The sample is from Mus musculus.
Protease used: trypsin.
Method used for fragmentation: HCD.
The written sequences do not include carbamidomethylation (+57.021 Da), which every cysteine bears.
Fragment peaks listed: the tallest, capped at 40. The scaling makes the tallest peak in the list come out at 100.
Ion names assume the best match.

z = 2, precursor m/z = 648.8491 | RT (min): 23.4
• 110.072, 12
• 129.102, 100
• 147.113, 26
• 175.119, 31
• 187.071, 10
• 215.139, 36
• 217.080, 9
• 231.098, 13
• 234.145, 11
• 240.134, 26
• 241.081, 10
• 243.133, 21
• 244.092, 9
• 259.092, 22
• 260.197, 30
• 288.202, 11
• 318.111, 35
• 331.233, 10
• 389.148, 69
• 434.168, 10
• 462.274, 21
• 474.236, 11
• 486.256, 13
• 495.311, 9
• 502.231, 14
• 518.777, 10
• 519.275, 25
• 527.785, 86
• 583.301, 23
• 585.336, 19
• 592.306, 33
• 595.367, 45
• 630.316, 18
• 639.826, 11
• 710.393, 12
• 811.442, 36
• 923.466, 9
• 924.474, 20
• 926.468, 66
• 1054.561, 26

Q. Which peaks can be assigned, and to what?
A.
mz,ion
175.12,y1
288.20,y2
595.37,y5
710.39,y6
811.44,y7
926.47,y8
1054.56,y9
527.79,y9^2+
592.31,y10^2+
243.13,b2
486.26,b4
518.78,y9-H2O^2+
519.28,y9-NH3^2+
583.30,y10-H2O^2+
215.14,a2
217.08,int(DT)
110.07,imm H

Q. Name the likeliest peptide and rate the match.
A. {"IEKDTDGHLIR": "99%"}

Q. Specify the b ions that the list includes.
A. b2 and b4.